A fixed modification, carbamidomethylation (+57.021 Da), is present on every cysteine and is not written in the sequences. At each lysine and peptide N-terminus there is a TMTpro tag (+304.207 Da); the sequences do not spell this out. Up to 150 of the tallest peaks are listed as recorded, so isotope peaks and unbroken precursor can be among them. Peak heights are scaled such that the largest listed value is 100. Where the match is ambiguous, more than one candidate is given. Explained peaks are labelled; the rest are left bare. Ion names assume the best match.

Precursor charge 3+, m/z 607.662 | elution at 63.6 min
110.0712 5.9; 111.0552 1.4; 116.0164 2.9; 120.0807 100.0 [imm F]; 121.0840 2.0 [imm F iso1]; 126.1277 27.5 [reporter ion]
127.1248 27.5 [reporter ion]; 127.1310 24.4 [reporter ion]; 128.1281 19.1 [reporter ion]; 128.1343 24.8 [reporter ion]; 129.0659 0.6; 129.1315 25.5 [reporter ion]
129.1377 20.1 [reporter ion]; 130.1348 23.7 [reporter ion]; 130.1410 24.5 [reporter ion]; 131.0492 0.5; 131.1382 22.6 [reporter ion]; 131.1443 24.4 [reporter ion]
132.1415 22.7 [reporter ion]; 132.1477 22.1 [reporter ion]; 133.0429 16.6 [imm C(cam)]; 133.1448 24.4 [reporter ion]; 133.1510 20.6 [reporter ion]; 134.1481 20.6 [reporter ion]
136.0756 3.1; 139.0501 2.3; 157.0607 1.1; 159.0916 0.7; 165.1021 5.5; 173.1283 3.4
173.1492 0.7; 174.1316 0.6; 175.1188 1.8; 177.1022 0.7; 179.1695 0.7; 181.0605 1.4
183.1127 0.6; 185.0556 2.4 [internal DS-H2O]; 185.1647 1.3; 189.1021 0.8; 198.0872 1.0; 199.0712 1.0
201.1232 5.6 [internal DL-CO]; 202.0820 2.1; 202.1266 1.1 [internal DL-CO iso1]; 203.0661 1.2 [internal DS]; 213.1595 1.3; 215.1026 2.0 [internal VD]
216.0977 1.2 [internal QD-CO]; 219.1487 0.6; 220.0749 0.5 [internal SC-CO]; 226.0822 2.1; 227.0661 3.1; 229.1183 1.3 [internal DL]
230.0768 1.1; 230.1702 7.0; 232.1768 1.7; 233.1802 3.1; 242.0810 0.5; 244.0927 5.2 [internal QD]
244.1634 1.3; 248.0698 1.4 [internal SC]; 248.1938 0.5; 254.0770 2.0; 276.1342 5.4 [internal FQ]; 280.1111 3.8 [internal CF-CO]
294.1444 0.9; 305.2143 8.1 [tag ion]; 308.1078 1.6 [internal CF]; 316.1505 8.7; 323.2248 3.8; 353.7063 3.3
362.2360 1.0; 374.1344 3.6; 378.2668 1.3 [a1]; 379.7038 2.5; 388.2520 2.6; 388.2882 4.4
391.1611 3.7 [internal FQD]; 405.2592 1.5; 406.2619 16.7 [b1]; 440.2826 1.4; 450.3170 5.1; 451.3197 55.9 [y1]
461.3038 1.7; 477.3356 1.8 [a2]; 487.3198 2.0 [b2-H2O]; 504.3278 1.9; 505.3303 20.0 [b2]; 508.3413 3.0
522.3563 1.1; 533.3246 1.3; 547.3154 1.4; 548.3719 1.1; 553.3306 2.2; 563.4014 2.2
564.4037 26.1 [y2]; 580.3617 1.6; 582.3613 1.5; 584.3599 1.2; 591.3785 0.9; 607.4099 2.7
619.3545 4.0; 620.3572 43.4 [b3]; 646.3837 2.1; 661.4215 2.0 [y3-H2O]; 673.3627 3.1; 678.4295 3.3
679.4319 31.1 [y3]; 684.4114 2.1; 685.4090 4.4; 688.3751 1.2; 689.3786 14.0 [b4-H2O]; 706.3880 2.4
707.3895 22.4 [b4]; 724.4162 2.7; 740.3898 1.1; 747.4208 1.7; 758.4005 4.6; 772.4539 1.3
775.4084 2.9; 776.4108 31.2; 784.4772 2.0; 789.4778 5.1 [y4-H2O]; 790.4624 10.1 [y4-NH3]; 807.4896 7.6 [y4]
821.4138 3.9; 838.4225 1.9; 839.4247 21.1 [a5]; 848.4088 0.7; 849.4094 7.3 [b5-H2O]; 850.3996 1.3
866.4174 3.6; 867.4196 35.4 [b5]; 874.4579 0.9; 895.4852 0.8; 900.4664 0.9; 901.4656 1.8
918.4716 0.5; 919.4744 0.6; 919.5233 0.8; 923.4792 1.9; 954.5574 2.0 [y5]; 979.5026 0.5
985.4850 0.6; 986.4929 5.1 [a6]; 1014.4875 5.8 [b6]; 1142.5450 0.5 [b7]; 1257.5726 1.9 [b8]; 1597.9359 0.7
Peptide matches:
1. TVDSCFQDLK [99%]
Theoretical neutral mass: 1819.9635 Da | Bond coverage: 9 of 9 | Protein: Leucine zipper transcription factor-like protein 1 (Lztfl1, Q562C6) | Protein's organism: Rattus norvegicus

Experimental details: Origin (species): Rattus norvegicus. Conditions of this sample: material: hippocampus; time: young adult (8 weeks old at start); tmt mix: ethanol gavage and water gavage rats; fraction: 24. The protease here was trypsin. The spectra were recorded on Q Exactive HF.